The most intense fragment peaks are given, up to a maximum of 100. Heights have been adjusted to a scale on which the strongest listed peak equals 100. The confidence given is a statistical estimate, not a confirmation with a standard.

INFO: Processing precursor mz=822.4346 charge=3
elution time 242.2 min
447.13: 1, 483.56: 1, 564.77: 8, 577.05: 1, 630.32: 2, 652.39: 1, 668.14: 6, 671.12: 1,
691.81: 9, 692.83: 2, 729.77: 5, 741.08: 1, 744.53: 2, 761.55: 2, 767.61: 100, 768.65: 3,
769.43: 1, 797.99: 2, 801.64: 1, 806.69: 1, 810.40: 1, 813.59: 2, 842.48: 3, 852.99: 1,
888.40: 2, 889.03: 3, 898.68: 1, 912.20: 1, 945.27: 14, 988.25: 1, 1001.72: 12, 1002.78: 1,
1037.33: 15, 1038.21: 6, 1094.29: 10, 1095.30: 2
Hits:
* (tmt)-YSQK(tmt)YPDFGC(cam)ALLANLF (99%)
Mods: a TMT 6/10/11-plex tag on the N-terminus, a TMT 6/10/11-plex tag on K4 and carbamidomethylation on C10 | Formula: C110[13C]8H175N23[15N]2O30S | Precursor error: -1.9 ppm | Explained intensity: 71% | Bonds covered: 6 of 16 | Peptide ends: one end was not made by the enzyme | Stretches of unproven order: Y1-Y5, P6-A11, A14-N15
Ion assignments: b5++ (564.77); b16+++ (767.61); b11++ (888.40); b12++ (945.27); b13++ (1001.72); y16++ or b14++ (1037.33); b15++ (1094.29)

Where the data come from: Species sampled: Rattus norvegicus. Sample details: strain: Han Wistar (RjHan:WI); time: 12 weeks on diet; diet: CDAA and CSAA animals mixed in one TMT plex. Protease for the digest: trypsin. Fragmentation was carried out by CID, with Orbitrap Fusion Lumos as the instrument. Expect fragment mass errors of up to 0.5 m/z.